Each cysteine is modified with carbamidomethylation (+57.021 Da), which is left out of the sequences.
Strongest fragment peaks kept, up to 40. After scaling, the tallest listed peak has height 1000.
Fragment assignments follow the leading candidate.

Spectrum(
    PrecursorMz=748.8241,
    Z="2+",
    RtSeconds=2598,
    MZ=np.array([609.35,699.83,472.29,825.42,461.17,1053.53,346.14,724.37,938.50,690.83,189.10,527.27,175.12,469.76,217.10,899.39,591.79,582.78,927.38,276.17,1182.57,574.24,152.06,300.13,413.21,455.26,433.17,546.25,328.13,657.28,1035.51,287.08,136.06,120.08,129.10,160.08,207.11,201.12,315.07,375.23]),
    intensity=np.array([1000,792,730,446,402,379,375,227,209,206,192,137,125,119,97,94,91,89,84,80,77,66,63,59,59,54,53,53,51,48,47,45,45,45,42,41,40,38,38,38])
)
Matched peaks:
175.12  y1
276.17  y2
375.23  y3
472.29  y4
609.35  y5
724.37  y6
825.42  y7
413.21  y7 2+
938.50  y8
469.76  y8 2+
1053.53  y9
527.27  y9 2+
1182.57  y10
591.79  y10 2+
315.07  b2
455.26  y4-NH3
1035.51  y9-H2O
582.78  y10-H2O 2+
217.10  b2-H3PO4
346.14  b3-H3PO4
461.17  b4-H3PO4
574.24  b5-H3PO4
927.38  b8-H3PO4
287.08  a2
699.83  p-H3PO4 2+
201.12  VT internal
120.08  imm. F
Sequence: S[Phospho]FEDLTDHPVTR, probability 99%
Calculated mass: 1495.6344 Da
Precursor mass error: -0.5 ppm
Cleavages seen: 10 of 11
Protein's organism: Homo sapiens
Stretches of unproven order: S1-F2

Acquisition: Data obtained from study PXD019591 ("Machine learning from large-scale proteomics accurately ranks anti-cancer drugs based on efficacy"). The analysed material came from Homo sapiens. Proteomic and phosphoproteomic profiling of a panel of AML, esophageal and hepatocellular carcinoma cell lines, each grown in three independent cultures, to train a machine learning model that ranks anti-cancer drugs by efficacy. Runs are basal profiles without drug treatment. Recorded for this sample: material: cancer cell line. Proteins were cut into peptides with trypsin. Tandem mass spectra were obtained on Q Exactive Plus.